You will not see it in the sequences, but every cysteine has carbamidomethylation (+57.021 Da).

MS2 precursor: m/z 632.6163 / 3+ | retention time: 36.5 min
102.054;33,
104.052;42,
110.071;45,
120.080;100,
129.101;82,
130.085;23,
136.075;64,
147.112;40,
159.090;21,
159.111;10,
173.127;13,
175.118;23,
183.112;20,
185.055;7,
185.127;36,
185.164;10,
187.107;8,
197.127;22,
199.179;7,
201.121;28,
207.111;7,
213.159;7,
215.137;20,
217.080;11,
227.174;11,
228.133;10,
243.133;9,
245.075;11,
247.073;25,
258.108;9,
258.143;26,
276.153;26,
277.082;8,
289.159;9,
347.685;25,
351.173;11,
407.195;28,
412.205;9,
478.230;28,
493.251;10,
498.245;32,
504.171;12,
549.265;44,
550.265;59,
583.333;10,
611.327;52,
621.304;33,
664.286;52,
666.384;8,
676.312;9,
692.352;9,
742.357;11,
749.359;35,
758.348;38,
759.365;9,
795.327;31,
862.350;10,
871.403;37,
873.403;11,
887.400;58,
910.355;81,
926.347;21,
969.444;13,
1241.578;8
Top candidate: GGVHFLM(ox)EVDMDAAMEK (prob. 0.99)
Mods: oxidation on M7; Molecular formula: C80H126N20O27S3; Precursor mass error: +0.4 ppm; Intensity explained: 57%; Bonds covered: 13 of 16; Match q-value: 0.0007; Precursor neutral mass: 1894.827 Da; Order not fixed by the main ion series: G1-H4
Peak annotations:
y1+ 147.11
y2+ 276.15
y3+ 407.20
y4+ 478.23
y5+ 549.27
y6+ 664.29
y7+ 795.33
y8+ 910.36
b4+ 351.17
b5+ 498.25
b6+ 611.33
b7+ 758.35
b8+ 887.40
y1-H2O+ 129.10
y1-NH3+ 130.09
y2-H2O+ 258.14
a6+ 583.33
DM internal 247.07
DAA internal 258.11
M(ox)E internal 277.08
imm E 102.05
imm M 104.05
imm H 110.07
imm F 120.08

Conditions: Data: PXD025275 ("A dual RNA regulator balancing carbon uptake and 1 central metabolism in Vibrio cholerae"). The biological source of the sample is Vibrio cholerae O1 biovar El Tor str. N16961. Anti-FLAG co-immunoprecipitation from mid-log LB cultures; SP3 cleanup, reduction, alkylation, trypsin digestion; nanoLC on Acclaim PepMap C18 (50 cm) coupled to Q Exactive Plus; Proteome Discoverer SequestHT search. Experimental condition: material: cell lysate immunoprecipitate; genotype: wild type with empty vector control; treatment: anti-FLAG pull-down; medium: LB; time: mid-log phase. The proteins underwent trypsin digestion. Tandem mass spectra were obtained on Q Exactive Plus by means of HCD fragmentation.